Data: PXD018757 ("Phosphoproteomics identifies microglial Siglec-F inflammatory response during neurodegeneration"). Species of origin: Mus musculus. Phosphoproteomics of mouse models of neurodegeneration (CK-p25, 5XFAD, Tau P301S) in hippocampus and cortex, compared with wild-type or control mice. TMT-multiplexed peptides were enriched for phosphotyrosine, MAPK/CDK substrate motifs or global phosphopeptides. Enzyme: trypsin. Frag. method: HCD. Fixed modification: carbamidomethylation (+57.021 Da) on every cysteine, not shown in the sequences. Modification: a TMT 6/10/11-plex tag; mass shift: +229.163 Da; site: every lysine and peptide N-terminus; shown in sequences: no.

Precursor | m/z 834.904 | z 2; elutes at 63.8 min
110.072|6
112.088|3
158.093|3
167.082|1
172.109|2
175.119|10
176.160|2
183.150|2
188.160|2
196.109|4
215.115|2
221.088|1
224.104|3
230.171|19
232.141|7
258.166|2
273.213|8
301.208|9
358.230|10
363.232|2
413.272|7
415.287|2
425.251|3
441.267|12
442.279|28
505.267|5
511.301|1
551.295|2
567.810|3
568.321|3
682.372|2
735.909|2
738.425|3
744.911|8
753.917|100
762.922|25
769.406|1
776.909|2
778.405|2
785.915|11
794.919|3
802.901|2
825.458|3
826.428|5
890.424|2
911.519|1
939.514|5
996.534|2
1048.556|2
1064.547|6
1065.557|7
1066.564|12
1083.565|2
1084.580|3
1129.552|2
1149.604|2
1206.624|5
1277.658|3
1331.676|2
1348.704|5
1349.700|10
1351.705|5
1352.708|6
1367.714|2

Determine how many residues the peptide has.
Peptide length = 15 residues.

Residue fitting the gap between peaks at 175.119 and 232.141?
Subtraction gives 57.022, which matches the residue mass of glycine (G) (57.021).

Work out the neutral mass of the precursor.
Computed: 1667.793 Da. Method: (m/z − 1.00728) × 2.

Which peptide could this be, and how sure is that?
AGM(ox)PGSSGLGS(ph)PLGR, probability 0.99

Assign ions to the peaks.
mz,ion
442.28,y4
230.17,whole tag
1066.56,y12-H3PO4
441.27,b3-CH4SO
785.92,p-H3PO4++
358.23,b2
175.12,y1
301.21,b1
273.21,a1
232.14,y2
939.51,b9-CH4SO
826.43,b8-CH4SO
505.27,b3
112.09,R-NH3 immonium
425.25,y4-NH3
738.43,y8-H3PO4
825.46,y9-H3PO4
158.09,y1-NH3
568.32,y6-H3PO4
996.53,b10-CH4SO
682.37,b6-CH4SO
1129.55,b11-H3PO4
802.90,p-CH4SO++
890.42,b8
215.12,y2-NH3
511.30,y5-H3PO4
769.41,b7-CH4SO

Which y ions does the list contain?
y1, y2 and y4.